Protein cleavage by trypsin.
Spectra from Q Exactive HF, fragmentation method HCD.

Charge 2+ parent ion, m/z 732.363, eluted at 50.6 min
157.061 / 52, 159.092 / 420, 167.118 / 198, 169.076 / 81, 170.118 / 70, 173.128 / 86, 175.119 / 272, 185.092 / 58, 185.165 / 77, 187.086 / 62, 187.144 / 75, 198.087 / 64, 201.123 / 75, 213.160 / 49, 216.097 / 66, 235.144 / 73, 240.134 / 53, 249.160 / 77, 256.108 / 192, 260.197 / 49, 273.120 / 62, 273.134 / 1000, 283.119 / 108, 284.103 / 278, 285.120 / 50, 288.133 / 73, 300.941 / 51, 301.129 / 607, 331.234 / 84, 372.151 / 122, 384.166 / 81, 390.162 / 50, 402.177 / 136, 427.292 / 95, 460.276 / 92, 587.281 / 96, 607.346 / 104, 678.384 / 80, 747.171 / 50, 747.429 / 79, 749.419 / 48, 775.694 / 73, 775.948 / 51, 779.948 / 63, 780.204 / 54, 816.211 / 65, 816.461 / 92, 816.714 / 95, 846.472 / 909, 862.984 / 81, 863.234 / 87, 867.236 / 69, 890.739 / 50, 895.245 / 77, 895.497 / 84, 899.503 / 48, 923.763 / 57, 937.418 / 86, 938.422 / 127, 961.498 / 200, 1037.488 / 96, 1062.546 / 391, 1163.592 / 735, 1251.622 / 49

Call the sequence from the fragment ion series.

The precursor at m/z 732.363, charge 2+, has a neutral mass of 1462.711 Da.

Starting from water plus a proton (19.018), the y series reads from the C-terminus:
y2 260.197: +241.179 = a gap (could be K + L/I, in either order)
y3 331.234: +71.037 = A
y4 460.276: +129.042 = E
y5 607.346: +147.070 = F
y6 678.384: +71.038 = A
y7 749.419: +71.035 = A
y8 846.472: +97.053 = P
y9 961.498: +115.026 = D
y10 1062.546: +101.048 = T
y11 1163.592: +101.046 = T
The last y ion falls 300.13 short of MH+, which corresponds to a gap (could be H + Y, or N + W, in either order)

The b series goes from the N-terminus, and its starting value is a proton (1.007):
b2 301.129: +300.122 = a gap (could be H + Y, or N + W, in either order)
b3 402.177: +101.048 = T

Result: (300.122 Da)TTDPAAFEA(241.179 Da), incomplete where a mass is shown.

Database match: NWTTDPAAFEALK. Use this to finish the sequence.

300.122: NW, 300.122 by calculation
241.179: LK, 241.179 by calculation
The whole peptide comes to 1462.709 Da, against 1462.711 measured.

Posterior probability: 99%
Identified fragments:
  159.092 imm W
  240.134 internal-PAA
  260.197 y2
  273.134 a2
  283.119 b2-H2O
  284.103 b2-NH3
  288.133 internal-WT
  301.129 b2
  331.234 y3
  384.166 b3-H2O
  402.177 b3
  460.276 y4
  587.281 internal-PAAFEA
  607.346 y5
  678.384 y6
  749.419 y7
  846.472 y8
  961.498 y9
  1062.546 y10
  1163.592 y11